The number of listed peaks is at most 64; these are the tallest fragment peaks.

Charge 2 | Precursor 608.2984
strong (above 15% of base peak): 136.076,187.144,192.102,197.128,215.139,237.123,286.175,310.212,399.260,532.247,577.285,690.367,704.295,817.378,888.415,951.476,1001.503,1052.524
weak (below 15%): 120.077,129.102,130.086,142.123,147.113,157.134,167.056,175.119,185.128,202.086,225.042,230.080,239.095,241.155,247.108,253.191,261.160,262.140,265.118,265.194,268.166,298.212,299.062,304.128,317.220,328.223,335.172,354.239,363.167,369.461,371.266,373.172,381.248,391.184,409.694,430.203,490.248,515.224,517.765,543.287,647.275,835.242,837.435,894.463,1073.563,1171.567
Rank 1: YTGGFISVEDK - confident
PTMs: none; Molecular formula: C55H82N12O19; Precursor mass error: +0.3 ppm; Explained intensity: 29%; Backbone bonds with an ion: 10 of 10; Species: Plasmodium falciparum; Precursor neutral mass: 1214.582 Da; Residues the ladder does not order: none
Marked peaks:
147.113  y_1 +K
262.140  y_2 +D
391.184  y_3 +E
490.248  y_4 +V
577.285  y_5 +S
690.367  y_6 +I
837.435  y_7 +F
894.463  y_8 +G
951.476  y_9 +G
1052.524  y_10 +T
265.118  b_2 +YT
129.102  y_1-H2O
130.086  y_1-NH3
373.172  y_3-H2O
517.765  y_10-H2O 2+
247.108  b_2-H2O
304.128  b_3-H2O
237.123  a_2
363.167  int(TGGF)
136.076  imm Y
Probable second peptide in the scan: ITLAIGDGANDR (2+), giving y_1 175.119, b_2 215.139, b_3 328.223, b_4 399.260, y_5 532.247, y_6 647.275, y_7 704.295, y_8 817.378, y_9 888.415, y_10 1001.503

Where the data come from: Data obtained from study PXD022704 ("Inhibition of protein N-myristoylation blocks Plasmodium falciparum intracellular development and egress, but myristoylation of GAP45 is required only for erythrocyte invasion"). This sample is of Plasmodium falciparum 3D7 origin. For digestion, trypsin was used. The mass spectrometer was Q Exactive.